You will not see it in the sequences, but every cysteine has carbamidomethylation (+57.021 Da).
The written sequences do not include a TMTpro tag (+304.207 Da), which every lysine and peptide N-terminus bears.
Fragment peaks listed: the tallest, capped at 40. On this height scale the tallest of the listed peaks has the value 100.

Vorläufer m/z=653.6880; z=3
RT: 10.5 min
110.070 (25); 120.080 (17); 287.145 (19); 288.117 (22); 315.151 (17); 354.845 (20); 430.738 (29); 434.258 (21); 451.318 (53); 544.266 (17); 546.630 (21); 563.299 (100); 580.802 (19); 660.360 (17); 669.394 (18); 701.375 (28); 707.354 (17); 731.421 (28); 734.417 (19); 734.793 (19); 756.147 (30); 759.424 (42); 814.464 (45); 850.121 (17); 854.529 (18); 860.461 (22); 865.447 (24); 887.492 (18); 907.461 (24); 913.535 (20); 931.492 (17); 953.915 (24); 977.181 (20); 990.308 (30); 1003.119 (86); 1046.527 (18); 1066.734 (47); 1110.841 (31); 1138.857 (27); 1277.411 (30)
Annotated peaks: TAD internal 288.117; b1+ 434.258; b2+ 563.299; b3+ 660.360; y6+ 701.375; b4+ 759.424; y7+ 814.464; b5+ 860.461; y8+ 913.535; b6+ 931.492; b7+ 1046.527
Candidate sequences:
1. EEPVTADVINPMALR [confident]
Chemical formula: C79[13C]7H144N20[15N]2O27S; Precursor error: -2.3 ppm; Share of listed intensity explained: 32%; Cleavages seen: 9 of 14; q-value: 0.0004; Source protein: U4/U6.U5 tri-snRNP-associated protein 1 (SART1, O43290); Organism: Homo sapiens; Order taken from the database: N10-R15

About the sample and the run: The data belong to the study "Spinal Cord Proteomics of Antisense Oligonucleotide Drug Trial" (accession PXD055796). The analysed material came from Homo sapiens. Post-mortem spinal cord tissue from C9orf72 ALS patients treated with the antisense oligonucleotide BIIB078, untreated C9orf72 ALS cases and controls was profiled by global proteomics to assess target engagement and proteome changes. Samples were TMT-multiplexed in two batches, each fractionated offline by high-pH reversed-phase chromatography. The sample: run type: fraction series; material: spinal cord tissue; extract: high-pH reversed-phase peptide fraction; fraction: 62. The proteins were cleaved with trypsin. Instrument: Orbitrap Astral; fragmentation: HCD.